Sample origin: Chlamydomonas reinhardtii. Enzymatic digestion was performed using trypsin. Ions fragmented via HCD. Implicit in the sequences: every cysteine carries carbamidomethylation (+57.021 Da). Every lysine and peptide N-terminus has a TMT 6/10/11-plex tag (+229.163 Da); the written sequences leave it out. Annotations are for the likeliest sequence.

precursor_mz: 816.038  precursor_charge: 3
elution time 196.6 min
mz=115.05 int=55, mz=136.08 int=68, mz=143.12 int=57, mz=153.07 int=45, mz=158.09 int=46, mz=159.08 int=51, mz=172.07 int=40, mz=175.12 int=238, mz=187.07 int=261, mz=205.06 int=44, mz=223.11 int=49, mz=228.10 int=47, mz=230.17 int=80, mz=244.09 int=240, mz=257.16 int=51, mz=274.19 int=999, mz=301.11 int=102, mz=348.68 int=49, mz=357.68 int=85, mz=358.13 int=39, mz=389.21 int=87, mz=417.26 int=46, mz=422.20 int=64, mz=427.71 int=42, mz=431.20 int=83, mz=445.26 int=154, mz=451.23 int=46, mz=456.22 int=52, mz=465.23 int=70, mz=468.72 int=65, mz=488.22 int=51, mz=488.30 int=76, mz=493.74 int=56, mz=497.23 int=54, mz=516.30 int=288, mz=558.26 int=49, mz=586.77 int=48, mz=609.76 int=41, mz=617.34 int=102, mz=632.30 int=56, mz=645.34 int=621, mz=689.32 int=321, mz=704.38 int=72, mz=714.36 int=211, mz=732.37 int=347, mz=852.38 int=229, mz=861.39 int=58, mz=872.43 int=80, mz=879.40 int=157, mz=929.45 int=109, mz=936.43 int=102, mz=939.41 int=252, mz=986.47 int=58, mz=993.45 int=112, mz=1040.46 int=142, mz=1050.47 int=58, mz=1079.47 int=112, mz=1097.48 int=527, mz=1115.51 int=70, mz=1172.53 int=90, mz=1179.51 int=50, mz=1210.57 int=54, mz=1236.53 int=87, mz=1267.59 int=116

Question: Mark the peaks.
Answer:
int. GG: 115.05
imm(Y): 136.08
y_1-NH3: 158.09
int. GT: 159.08
int. GN: 172.07
y_1: 175.12
int. GE: 187.07
int. M(ox)G: 205.06
intact tag: 230.17
int. NE: 244.09
y_2-NH3: 257.16
y_2: 274.19
int. GNE: 301.11
y_3: 389.21
a_3: 417.26
b_3: 445.26
a_4: 488.30
b_4: 516.30
a_5: 617.34
y_5: 632.30
b_5: 645.34
y_6: 689.32
a_6: 704.38
b_6-H2O: 714.36
b_6: 732.37
y_7: 852.38
b_7-H2O: 861.39
b_8-CH4SO: 872.43
b_7: 879.40
b_9-CH4SO: 929.45
b_8: 936.43
y_8: 939.41
b_10-CH4SO: 986.47
b_9: 993.45
y_9: 1040.46
b_10: 1050.47
y_10-H2O: 1079.47
y_10: 1097.48
b_11-CH4SO: 1115.51
b_12-CH4SO: 1172.53
b_11: 1179.51
y_11: 1210.57
b_12: 1236.53
y_12: 1267.59

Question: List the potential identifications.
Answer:
- GGTAESM(ox)GGGEGLGTSYGNEDVR | 0.99

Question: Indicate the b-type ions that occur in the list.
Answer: b3, b4, b5, b6, b7, b8, b9, b10, b11 and b12.